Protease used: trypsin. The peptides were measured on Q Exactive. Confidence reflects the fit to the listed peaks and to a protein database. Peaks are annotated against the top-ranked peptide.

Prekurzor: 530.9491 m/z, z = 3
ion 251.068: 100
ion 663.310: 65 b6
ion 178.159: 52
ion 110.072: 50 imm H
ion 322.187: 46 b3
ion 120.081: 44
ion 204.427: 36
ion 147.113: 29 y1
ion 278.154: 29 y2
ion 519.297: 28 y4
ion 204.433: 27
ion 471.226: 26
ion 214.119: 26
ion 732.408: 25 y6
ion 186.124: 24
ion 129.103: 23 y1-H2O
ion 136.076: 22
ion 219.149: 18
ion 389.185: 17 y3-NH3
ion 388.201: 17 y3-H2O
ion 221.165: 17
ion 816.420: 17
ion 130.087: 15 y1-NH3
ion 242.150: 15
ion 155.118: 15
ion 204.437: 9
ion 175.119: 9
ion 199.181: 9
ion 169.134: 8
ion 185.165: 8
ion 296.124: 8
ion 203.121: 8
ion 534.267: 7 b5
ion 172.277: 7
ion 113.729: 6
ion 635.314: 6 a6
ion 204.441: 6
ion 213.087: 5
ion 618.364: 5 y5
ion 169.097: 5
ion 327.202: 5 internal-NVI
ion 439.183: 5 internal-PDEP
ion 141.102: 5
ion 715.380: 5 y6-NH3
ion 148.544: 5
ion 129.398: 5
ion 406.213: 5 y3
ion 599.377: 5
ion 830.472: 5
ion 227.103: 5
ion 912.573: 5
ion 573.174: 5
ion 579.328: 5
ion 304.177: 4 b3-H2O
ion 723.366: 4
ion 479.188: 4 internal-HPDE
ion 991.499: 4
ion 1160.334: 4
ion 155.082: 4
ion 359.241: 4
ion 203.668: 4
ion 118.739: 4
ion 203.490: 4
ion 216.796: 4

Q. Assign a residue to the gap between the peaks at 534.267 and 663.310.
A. The match is glutamate (E): gap 129.043, residue mass 129.043.

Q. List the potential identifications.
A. ALHPDEPVNVIQMK, 0.99

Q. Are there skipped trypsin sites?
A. None were missed.

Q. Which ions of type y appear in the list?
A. y1, y2, y3, y4, y5 and y6.